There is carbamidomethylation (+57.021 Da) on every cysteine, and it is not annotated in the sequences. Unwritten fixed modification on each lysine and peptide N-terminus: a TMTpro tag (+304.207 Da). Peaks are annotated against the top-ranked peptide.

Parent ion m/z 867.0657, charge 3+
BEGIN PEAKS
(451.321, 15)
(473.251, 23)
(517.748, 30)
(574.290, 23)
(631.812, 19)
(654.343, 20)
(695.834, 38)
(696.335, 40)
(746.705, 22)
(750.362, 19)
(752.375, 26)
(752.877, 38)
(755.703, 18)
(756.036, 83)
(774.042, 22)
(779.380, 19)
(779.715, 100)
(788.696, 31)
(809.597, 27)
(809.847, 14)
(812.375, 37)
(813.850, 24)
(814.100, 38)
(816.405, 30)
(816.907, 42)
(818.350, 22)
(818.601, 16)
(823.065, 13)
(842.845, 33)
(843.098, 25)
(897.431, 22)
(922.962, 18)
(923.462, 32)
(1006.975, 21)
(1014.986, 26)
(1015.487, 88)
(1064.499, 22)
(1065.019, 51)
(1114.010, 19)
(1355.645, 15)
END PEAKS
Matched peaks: 473.251 is y(4); 654.343 is b(3); 897.431 is b(5); 517.748 is b(6)(2+); 574.290 is b(7)(2+); 695.834 is b(9)(2+); 752.375 is b(10)(2+); 816.405 is b(11)(2+); 922.962 is b(13)(2+); 1014.986 is b(15)-H3PO4(2+); 696.335 is b(9)(2+) 13C; 752.877 is b(10)(2+) 13C; 816.907 is b(11)(2+) 13C; 923.462 is b(13)(2+) 13C
Best candidate: SFDNEHLNEIQNVS[Phospho]DVHAF [99%]
Modifications: phosphorylation on S14
Molecular formula: C104[13C]7H165N28[15N]2O40P
Theoretical neutral mass: 2598.1713 Da
Matched intensity: 33%
Bonds covered: 9 of 18
Taxon: Plasmodium falciparum
Neutral mass: 2598.175 Da
Peptide ends: one end was not made by the enzyme
Residues the ladder does not order: S1-D3, N4-E5, N8-E9, N12-V13, S14-D15, V16-F19

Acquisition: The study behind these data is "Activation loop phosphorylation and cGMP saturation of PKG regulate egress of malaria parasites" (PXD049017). The analysed material came from Plasmodium falciparum 3D7. Experimental condition: strain: 3D7; material: schizonts; treatment: compound 2 for 2 h then washout for 15 min; extract: phosphopeptides (SMOAC TiO2 and Fe-NTA), high pH reversed-phase fraction; tmt mix: PKG-GFP control, pkg T695A and pkg T695E lines (rapamycin treated), 3 biological x 2 technical replicates; fraction: 4. Peptides were produced with trypsin as the protease. Acquired on Orbitrap Eclipse with CID.